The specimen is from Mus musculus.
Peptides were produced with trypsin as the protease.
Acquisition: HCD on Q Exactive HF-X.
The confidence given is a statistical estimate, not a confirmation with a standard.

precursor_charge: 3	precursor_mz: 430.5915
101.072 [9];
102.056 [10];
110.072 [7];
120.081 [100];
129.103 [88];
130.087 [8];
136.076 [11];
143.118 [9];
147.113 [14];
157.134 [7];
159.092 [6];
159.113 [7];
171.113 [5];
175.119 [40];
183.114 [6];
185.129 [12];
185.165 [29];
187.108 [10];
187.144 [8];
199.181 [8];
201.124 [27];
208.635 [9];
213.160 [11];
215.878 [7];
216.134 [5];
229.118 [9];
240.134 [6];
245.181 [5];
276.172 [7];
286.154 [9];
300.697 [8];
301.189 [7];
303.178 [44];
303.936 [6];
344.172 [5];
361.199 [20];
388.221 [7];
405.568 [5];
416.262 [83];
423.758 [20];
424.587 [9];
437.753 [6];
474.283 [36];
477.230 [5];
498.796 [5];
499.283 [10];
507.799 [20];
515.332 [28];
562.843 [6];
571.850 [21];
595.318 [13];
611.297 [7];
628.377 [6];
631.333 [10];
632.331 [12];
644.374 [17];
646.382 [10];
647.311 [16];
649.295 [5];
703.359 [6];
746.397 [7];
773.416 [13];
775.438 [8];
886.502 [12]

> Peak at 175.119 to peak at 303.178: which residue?
gap=128.059; residue=glutamine (Q); residue mass=128.059

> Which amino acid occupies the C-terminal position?
Arginine, written R.

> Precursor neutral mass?
Result 1288.753 Da; calc: (m/z − 1.00728) × 3.

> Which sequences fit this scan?
FKKIEEVIQR
Confidence in the match: high

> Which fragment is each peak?
101.072 imm. Q, 102.056 imm. E, 120.081 imm. F, 175.119 y1, 185.165 internal-VI-CO, 201.124 internal-EV-CO, 208.635 y3++, 213.160 internal-VI, 229.118 internal-EV, 276.172 b2, 286.154 y2-NH3, 303.178 y2, 388.221 b6++, 416.262 y3, 424.587 p-H2O+++, 437.753 b7++, 498.796 y8-H2O++, 499.283 y8-NH3++, 507.799 y8++, 515.332 y4, 562.843 y9-H2O++, 571.850 y9++, 628.377 b5-H2O, 644.374 y5, 773.416 y6, 775.438 b6, 886.502 y7

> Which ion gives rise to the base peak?
m/z 120.081 = imm. F; the immonium ion of phenylalanine.